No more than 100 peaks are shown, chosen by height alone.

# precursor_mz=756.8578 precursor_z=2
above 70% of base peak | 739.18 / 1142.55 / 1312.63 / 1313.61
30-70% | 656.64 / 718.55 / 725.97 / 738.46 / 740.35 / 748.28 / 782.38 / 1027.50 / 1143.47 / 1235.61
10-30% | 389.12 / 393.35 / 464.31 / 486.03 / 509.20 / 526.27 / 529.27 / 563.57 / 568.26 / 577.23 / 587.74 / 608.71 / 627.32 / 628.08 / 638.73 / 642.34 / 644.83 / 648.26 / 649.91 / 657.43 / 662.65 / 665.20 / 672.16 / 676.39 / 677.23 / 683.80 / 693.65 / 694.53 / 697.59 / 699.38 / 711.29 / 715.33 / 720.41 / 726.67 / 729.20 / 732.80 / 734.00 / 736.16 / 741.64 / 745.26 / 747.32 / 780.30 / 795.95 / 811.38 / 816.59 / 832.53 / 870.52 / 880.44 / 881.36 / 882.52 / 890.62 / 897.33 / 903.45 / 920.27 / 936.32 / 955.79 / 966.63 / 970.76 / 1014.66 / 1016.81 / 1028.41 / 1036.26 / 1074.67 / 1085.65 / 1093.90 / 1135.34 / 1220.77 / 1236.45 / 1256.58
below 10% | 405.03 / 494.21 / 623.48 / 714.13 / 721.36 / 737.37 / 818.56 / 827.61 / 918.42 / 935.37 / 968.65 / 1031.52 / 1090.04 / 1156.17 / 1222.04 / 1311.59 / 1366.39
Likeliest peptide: TVGLDFDGMLADMK
Estimated confidence: confident, 99%
Mods: none; Formula: C65H105N15O22S2; Calculated mass: 1511.7000 Da; Intensity explained: 29%; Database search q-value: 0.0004; Organism: Ceratopteris richardii
Fragment ions: 393.35 -> y3 | 464.31 -> y4 | 577.23 -> y5 | 656.64 -> y12++ | 880.44 -> y8 | 918.42 -> b9-H2O | 1027.50 -> y9 | 1028.41 -> y9 M+1 | 1031.52 -> b10-H2O | 1142.55 -> y10 | 1143.47 -> y10 M+1 | 1235.61 -> b12 | 1236.45 -> b12 M+1 | 1312.63 -> y12 | 1313.61 -> y12 M+1

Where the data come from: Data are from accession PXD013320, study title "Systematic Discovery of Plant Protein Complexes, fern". The sample derives from Ceratopteris richardii. The digesting enzyme was trypsin. Instrument for these spectra: Orbitrap Fusion. The fragment scans are low resolution (about ±0.5 m/z).